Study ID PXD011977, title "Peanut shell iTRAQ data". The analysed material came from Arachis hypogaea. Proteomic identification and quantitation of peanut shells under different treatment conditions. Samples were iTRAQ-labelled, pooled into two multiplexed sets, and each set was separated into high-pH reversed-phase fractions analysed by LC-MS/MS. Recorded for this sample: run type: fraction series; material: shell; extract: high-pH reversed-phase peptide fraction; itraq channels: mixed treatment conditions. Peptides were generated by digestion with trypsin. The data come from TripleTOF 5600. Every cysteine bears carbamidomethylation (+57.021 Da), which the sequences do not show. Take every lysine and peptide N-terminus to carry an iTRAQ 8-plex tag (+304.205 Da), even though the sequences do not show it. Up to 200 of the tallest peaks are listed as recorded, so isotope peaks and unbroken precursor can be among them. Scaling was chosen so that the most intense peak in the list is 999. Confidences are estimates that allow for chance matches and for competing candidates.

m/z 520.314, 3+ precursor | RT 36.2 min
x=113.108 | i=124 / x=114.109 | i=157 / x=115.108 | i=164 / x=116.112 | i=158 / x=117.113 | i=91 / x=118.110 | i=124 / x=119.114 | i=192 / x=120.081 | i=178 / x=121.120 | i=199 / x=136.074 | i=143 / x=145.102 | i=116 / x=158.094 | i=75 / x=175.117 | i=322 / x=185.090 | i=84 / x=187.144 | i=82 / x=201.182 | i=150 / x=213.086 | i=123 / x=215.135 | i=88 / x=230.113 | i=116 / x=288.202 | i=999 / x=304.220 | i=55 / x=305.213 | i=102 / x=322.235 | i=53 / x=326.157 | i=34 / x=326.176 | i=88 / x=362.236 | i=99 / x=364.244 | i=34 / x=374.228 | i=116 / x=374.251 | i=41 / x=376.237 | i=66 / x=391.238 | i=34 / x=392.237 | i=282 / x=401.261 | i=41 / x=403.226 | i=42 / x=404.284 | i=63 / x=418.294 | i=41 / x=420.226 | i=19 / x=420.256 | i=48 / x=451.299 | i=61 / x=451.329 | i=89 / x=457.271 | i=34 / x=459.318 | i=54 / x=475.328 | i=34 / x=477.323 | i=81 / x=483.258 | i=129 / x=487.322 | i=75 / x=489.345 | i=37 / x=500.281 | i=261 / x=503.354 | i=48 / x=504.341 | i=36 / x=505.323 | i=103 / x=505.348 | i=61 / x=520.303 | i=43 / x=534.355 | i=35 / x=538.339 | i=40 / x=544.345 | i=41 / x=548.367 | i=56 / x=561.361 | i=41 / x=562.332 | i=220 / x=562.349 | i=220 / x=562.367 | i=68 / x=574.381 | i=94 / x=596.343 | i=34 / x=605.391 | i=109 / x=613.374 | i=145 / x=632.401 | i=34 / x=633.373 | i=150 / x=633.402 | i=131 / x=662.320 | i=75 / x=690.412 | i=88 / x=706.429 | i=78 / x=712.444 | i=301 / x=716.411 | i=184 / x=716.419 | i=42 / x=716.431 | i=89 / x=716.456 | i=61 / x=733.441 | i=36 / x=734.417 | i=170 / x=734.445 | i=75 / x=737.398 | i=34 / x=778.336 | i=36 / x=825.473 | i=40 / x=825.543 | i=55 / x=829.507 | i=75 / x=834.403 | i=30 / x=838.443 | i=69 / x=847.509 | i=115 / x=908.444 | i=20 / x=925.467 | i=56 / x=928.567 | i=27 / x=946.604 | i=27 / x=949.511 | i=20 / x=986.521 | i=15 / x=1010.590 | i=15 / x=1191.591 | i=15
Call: SLGATLVIPDIR
Confidence in the match: 99%
Formula: C63[13C]7H123N18[15N]O20 | Theoretical neutral mass: 1557.9397 Da | Share of listed intensity explained: 62% | Bond coverage: 11 of 11 | Order not shown by the fragments: none
Fragment annotation:
y1: 175.117
y2: 288.202
y3: 403.226
y4: 500.281
y5: 613.374
y6: 712.444
y7: 825.543
b1: 392.237
b2: 505.323
b3: 562.349
b4: 633.402
b5: 734.445
b6: 847.509
b7: 946.604
y1-17: 158.094
y4-17: 483.258
y5-17: 596.343
b2-18: 487.322
b3-18: 544.345
b5-18: 716.419
b6-18: 829.507
b7-18: 928.567
a1: 364.244
a2: 477.323
a3: 534.355
a4: 605.391
a5: 706.429
internal PD-28: 185.090
internal TL-28: 187.144
internal PD: 213.086
internal TL: 215.135
internal GAT: 230.113
internal IPD: 326.176
cleaved tag: 305.213
tag reporter: 113.108
tag reporter: 114.109
tag reporter: 115.108
tag reporter: 116.112
tag reporter: 117.113
tag reporter: 118.110
tag reporter: 119.114
tag reporter: 121.120